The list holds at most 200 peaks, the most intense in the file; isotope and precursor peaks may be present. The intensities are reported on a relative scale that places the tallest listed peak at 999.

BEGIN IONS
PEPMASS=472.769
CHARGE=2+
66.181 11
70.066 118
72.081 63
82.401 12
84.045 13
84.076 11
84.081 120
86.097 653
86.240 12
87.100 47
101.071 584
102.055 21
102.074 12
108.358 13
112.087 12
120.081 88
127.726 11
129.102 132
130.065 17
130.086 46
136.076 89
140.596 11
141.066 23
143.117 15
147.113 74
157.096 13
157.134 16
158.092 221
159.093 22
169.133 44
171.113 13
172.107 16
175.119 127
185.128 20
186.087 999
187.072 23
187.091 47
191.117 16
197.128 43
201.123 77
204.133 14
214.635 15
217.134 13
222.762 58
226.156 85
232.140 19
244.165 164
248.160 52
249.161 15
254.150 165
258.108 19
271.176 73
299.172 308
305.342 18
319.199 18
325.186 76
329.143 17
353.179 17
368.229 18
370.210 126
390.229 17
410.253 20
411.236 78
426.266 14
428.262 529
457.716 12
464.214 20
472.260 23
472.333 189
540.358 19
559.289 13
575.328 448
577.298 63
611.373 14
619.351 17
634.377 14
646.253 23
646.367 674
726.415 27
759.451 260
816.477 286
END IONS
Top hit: [+57.0215]-AGLAFPVGR, highly likely
Elemental formula: C43H69N13O11; Matched intensity: 79%; Bonds covered: 7 of 8; From protein: Histone H2A (BJF96_g10051, A0A2J8E8P5); Order not shown by the fragments: P6-V7
Fragment matches: y1 +R 175.119, y2 +G 232.140, y4 +PV 428.262, y4++ 214.635, y5 +F 575.328, y6 +A 646.367, y7 +L 759.451, y8 +G 816.477, b2 +[+57.0215]-AG 186.087, b3 +L 299.172, b4 +A 370.210, y4-H2O 410.253, y4-NH3 411.236, a1 101.071, a2 158.092, a3 271.176, int(VG-CO) 129.102, int(GL-CO) 143.117, int(VG) 157.096, int(LA-CO) 157.134, int(PV-CO) 169.133, int(GL) 171.113, int(LA) 185.128, int(PV) 197.128, int(PVG) 254.150, imm P 70.066, imm V 72.081, imm L/I 86.097, imm R-NH3 112.087, imm F 120.081, imm L/I isotope 87.100, a1 isotope 102.074, b2 isotope 187.091

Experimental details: The sample under study is from Verticillium dahliae JR2. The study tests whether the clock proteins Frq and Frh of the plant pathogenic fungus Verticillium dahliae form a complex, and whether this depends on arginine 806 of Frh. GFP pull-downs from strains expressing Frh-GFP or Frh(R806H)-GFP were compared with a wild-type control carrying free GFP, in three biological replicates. The peptides come from proteins digested with trypsin. Mass spectrometer used: Q Exactive HF. The software merged each recognised isotope cluster into one peak at charge 1.